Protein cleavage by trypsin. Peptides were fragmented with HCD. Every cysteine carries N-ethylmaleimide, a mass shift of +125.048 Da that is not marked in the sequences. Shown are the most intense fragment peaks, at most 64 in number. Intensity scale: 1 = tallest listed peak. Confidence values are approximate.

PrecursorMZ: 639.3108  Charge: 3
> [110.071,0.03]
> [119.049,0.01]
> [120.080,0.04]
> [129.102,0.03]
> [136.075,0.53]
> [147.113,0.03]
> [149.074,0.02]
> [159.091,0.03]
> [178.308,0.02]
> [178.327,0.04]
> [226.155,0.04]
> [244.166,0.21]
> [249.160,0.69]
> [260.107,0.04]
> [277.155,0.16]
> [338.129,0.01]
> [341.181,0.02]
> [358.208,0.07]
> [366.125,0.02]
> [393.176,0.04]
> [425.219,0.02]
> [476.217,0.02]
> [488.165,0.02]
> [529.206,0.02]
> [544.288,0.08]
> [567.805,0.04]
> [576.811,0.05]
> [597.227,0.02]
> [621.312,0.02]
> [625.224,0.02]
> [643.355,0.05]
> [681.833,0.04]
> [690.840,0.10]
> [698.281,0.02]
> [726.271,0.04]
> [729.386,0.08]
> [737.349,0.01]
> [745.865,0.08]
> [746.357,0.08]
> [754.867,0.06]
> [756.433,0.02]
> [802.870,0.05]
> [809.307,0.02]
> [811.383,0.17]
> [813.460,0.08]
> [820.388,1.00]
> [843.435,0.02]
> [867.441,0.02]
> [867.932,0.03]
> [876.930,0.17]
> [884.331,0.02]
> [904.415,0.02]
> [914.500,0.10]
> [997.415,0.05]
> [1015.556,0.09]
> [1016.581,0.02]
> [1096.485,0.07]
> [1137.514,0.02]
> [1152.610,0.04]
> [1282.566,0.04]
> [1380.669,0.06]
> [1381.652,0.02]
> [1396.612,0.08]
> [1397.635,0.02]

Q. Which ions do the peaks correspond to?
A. 147.113 = y1; 244.166 = y2; 358.208 = y3; 544.288 = y4; 643.355 = y5; 756.433 = y6; 813.460 = y7; 914.500 = y8; 1015.556 = y9; 1152.610 = y10; 576.811 = y10^2; 1380.669 = y11; 690.840 = y11^2; 754.867 = y12^2; 820.388 = y13^2; 876.930 = y14^2; 277.155 = b2; 129.102 = y1-H2O; 226.155 = y2-H2O; 341.181 = y3-NH3; 567.805 = y10-H2O^2; 681.833 = y11-H2O^2; 745.865 = y12-H2O^2; 746.357 = y12-NH3^2; 811.383 = y13-H2O^2; 867.932 = y14-H2O^2; 249.160 = a2; 260.107 = internal-MQ; 338.129 = internal-CH-CO; 366.125 = internal-CH; 488.165 = internal-MQC; 625.224 = internal-MQCH; 110.071 = immonium H; 136.075 = immonium Y; 159.091 = immonium W

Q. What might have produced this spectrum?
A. {"YIMQCHTTGLVWNPK": 0.99}